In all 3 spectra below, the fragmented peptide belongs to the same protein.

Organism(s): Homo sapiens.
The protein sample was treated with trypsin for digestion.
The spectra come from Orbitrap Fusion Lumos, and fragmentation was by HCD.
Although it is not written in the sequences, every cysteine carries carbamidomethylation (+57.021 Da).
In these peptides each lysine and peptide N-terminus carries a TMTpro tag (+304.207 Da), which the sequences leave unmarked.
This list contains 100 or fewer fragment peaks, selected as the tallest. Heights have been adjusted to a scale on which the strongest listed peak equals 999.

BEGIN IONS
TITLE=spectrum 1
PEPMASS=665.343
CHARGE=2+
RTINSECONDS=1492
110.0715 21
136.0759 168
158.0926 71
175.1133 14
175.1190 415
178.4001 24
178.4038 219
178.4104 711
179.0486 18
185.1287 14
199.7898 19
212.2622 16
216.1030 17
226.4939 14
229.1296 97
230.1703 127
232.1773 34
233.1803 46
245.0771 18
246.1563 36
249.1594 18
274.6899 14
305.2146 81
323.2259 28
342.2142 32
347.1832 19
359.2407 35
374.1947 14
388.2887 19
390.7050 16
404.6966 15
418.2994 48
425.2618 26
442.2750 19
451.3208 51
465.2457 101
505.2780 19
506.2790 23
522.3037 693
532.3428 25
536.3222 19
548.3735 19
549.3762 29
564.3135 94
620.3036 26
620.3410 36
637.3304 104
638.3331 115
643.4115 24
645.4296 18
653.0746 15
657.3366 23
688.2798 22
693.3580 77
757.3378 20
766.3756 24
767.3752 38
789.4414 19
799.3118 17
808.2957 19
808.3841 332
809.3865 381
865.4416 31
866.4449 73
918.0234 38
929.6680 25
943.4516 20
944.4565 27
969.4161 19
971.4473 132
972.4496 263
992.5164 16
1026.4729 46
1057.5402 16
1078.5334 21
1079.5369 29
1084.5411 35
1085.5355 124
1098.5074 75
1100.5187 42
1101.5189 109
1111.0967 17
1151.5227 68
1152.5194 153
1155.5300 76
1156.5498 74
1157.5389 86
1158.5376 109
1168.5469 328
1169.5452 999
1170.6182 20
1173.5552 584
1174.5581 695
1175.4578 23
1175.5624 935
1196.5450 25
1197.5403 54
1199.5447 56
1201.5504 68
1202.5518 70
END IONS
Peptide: CVEDYLAR
Match probability: 99%
Fragment ions: y4 at 522.3037, y1 at 175.1190, b4 at 808.3841, immonium Y at 136.0759, b5 at 971.4473, y5 at 637.3304, b1 at 465.2457, y2-NH3 at 229.1296, b2 at 564.3135, cleaved tag at 305.2146, b3 at 693.3580, y1-NH3 at 158.0926, y2 at 246.1563, b6 at 1084.5411, y3 at 359.2407, y3-NH3 at 342.2142, y7 at 865.4416, y5-NH3 at 620.3036, y6 at 766.3756, a5 at 943.4516, a2 at 536.3222, y4-NH3 at 505.2780

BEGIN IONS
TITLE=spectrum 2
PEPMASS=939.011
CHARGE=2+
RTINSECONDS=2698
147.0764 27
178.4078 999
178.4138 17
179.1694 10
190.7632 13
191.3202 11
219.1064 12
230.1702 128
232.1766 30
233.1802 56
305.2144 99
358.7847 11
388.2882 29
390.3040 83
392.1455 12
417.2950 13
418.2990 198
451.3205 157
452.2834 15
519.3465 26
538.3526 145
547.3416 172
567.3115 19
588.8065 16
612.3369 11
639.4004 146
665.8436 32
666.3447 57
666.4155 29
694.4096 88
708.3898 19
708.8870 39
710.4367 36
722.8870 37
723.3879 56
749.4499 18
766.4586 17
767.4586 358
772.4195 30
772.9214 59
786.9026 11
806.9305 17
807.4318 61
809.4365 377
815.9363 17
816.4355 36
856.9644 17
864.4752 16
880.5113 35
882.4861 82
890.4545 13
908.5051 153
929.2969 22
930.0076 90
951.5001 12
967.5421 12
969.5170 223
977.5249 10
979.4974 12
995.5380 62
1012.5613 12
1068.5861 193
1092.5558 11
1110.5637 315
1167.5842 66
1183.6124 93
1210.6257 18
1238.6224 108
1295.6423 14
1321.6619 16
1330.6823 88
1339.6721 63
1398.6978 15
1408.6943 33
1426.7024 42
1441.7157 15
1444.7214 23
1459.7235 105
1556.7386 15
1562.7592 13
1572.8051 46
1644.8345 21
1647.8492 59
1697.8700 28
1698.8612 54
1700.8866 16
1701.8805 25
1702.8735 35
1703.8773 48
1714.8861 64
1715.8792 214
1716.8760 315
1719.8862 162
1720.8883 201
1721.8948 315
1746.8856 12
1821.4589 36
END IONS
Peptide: LEFDVSDGATSK
Match probability: 99%
Fragment ions: b4 at 809.4365, y5 at 767.4586, b7 at 1110.5637, y7 at 969.5170, b1 at 418.2990, y8 at 1068.5861, b2 at 547.3416, y1 at 451.3205, b5 at 908.5051, y3 at 639.4004, y2 at 538.3526, b9 at 1238.6224, y11 at 1459.7235, cleaved tag at 305.2144, y9 at 1183.6124, p-H2O++ at 930.0076, y10 at 1330.6823, b3 at 694.4096, a1 at 390.3040, y6 at 882.4861, b8 at 1167.5842, b10 at 1339.6721, b6 at 995.5380, b11 at 1426.7024, y4 at 710.4367, a5 at 880.5113, b11-H2O at 1408.6943, y10++ at 665.8436, a3 at 666.4155, a2 at 519.3465, y5-H2O at 749.4499, a9 at 1210.6257, b10-H2O at 1321.6619, y6-H2O at 864.4752, y11-H2O at 1441.7157, a6 at 967.5421, y7-H2O at 951.5001, int. EFD at 392.1455, b7-H2O at 1092.5558, b6-H2O at 977.5249

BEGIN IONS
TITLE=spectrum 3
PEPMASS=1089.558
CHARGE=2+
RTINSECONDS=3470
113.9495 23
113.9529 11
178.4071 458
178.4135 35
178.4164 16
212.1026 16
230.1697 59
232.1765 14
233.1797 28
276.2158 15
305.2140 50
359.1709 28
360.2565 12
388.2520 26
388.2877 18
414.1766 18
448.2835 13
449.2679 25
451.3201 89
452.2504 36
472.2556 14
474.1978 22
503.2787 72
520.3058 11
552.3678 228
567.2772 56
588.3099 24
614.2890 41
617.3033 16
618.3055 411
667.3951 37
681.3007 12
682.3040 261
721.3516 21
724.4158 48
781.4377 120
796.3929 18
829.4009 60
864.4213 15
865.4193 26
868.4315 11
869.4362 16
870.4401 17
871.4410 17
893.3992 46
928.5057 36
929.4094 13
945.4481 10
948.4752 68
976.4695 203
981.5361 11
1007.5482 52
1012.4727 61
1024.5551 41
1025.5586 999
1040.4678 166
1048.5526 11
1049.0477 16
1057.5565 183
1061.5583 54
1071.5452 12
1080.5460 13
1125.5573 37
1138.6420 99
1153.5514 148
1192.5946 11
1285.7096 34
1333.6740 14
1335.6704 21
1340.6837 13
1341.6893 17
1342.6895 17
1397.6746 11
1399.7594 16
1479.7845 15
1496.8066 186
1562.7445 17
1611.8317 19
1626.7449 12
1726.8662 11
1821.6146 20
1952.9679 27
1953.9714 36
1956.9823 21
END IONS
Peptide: M[Oxidation]DDPNFIPFGGDTK
Match probability: 99%
Fragment ions: y7 at 1025.5586, b3-CH4SO at 618.3055, b3 at 682.3040, y2 at 552.3678, b6-CH4SO at 976.4695, y11 at 1496.8066, p-CH4SO++ at 1057.5565, b6 at 1040.4678, b7 at 1153.5514, y5 at 781.4377, y8 at 1138.6420, y1 at 451.3201, b2-CH4SO at 503.2787, a6 at 1012.4727, b5-CH4SO at 829.4009, b2 at 567.2772, y7-H2O at 1007.5482, cleaved tag at 305.2140, y4 at 724.4158, b5 at 893.3992, y3 at 667.3951, a7 at 1125.5573, y6 at 928.5057, b1 at 452.2504, y9 at 1285.7096, int. PNF at 359.1709, int. DPNF at 474.1978, y12 at 1611.8317, b12-CH4SO at 1562.7445, int. PN at 212.1026, y10 at 1399.7594, y11-NH3 at 1479.7845, b9-CH4SO at 1333.6740, int. PNFI at 472.2556, p-H2O++ at 1080.5460, b12 at 1626.7449, y13 at 1726.8662, b9 at 1397.6746

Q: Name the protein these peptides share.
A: Transforming acidic coiled-coil-containing protein 3 (TACC3, Q9Y6A5).

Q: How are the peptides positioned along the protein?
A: LEFDVSDGATSK (338-349), MDDPNFIPFGGDTK (410-423), CVEDYLAR (749-756).

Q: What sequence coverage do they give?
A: Of 838 residues, they cover 34 (4%).